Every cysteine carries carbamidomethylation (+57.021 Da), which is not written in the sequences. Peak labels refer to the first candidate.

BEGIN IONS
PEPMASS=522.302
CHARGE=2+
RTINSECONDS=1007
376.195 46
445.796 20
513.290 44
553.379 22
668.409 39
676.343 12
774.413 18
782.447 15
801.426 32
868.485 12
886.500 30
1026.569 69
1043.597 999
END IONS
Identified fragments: 376.195: y3 | 774.413: y7 | 553.379: b5 | 668.409: b6 | 782.447: b7 | 513.290: parent-18^2 | 1043.597: parent
Match: RLVAIDNSR, 0.90
Mods: none | Calculated mass: 1042.5883 Da | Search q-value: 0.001 | Source protein: Fumarylacetoacetate (FAA) hydrolase family protein (CCNA_01486, A0A0H3C821) | Taxon: Caulobacter vibrioides | Precursor neutral mass: 1042.589 Da

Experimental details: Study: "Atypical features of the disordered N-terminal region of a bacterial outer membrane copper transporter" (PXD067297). The analysed material came from Caulobacter vibrioides NA1000. Experimental condition: strain: NA1000; medium: PYE. Enzymatic digestion was performed using trypsin. The mass spectrometer used for acquisition was timsTOF Pro.